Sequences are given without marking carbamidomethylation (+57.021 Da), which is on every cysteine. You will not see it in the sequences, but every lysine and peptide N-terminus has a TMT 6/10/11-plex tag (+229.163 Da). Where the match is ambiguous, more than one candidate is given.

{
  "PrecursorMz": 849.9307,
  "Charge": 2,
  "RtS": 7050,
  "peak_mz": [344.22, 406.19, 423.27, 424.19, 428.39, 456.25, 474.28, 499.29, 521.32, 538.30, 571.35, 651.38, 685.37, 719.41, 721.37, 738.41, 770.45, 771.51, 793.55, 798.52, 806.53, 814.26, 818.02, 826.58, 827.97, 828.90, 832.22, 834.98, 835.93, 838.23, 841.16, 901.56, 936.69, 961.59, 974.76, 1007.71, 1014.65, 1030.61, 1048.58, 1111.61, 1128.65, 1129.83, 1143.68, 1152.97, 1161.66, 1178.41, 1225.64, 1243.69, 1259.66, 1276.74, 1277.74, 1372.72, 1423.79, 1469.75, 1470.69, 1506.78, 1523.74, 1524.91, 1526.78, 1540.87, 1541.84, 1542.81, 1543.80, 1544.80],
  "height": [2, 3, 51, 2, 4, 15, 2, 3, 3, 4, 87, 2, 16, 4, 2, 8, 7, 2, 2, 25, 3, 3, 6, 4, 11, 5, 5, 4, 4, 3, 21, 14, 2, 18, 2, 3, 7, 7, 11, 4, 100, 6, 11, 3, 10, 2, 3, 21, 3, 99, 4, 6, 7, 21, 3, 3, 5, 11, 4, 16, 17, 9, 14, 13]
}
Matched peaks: 423.27 (y3), 538.30 (y4), 651.38 (y5), 738.41 (y6), 901.56 (y7), 1014.65 (y8), 1128.65 (y9), 1243.69 (y10), 1372.72 (y11), 456.25 (b2), 571.35 (b3), 685.37 (b4), 798.52 (b5), 961.59 (b6), 1048.58 (b7), 1161.66 (b8), 1276.74 (b9), 1423.79 (b10), 1524.91 (b11), 406.19 (y3-NH3), 521.32 (y4-NH3), 721.37 (y6-NH3), 1111.61 (y9-NH3), 1225.64 (y10-H2O), 1030.61 (b7-H2O), 1143.68 (b8-H2O), 1259.66 (b9-NH3), 1506.78 (b11-H2O), 428.39 (a2), 770.45 (a5), 841.16 (p-H2O++), 424.19 (y3 isotope), 1129.83 (y9 isotope), 1277.74 (b9 isotope)
Call: PEDNIYSIDFTR (very high, 99%)
Modifications: only the fixed ones
Molecular formula: C73[13C]4H116N17[15N]O25
Monoisotopic mass: 1697.8464 Da
Bond coverage: 11 of 11
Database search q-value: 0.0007
Protein match: Protein unc-119 homolog B (UNC119B, A6NIH7)
Taxon: Homo sapiens
Order not shown by the fragments: none

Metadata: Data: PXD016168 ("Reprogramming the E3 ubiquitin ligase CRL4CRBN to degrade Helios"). The sample material stems from Homo sapiens. The sample: run type: fraction series; strain: Jurkat; material: cells; health: T-cell acute lymphoblastic leukemia cell line; time: 4 hours; tmt channels: vehicle (DMSO) x3, ALV1 1 µM, ALV2 1 µM; fraction: 17. For digestion, trypsin was used. Setup: Orbitrap Fusion Lumos, CID. Fragment m/z values are accurate only to about 0.5.